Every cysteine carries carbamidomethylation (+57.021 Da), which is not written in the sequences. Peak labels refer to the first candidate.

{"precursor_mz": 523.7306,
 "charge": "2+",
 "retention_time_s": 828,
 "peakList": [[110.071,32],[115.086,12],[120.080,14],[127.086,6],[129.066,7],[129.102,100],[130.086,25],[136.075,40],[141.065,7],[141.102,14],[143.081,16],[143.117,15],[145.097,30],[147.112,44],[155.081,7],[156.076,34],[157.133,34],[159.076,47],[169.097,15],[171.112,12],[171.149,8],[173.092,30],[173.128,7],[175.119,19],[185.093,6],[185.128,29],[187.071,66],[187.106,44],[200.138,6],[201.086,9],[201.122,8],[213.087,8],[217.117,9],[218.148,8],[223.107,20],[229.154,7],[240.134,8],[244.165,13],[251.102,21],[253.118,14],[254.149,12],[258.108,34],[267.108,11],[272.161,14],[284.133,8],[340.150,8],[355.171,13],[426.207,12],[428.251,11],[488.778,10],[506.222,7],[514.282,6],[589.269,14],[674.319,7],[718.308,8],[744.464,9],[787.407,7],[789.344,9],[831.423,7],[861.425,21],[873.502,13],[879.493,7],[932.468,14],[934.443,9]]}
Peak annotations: 187.071 b2; 159.076 a2; 136.075 imm(Y); 156.076 y1; 258.108 b3; 110.071 imm(H); 589.269 y5; 355.171 y3; 426.207 y4; 267.108 y2-17; 789.344 y7; 284.133 y2; 718.308 y6
Matches:
* DAAAEYAAQH - almost certain, 99%
Modifications: none
Formula: C44H63N13O17
Error: +0.2 ppm
Share of listed intensity explained: 29%
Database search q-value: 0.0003
Precursor neutral mass: 1045.447 Da

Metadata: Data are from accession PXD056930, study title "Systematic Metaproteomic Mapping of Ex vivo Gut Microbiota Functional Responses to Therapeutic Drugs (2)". Experimental condition: organism: human gut metagenome; material: feces (ex vivo cultured gut microbiota). Proteins were proteolysed with trypsin. Instrument: Orbitrap Exploris 480; fragmentation: HCD.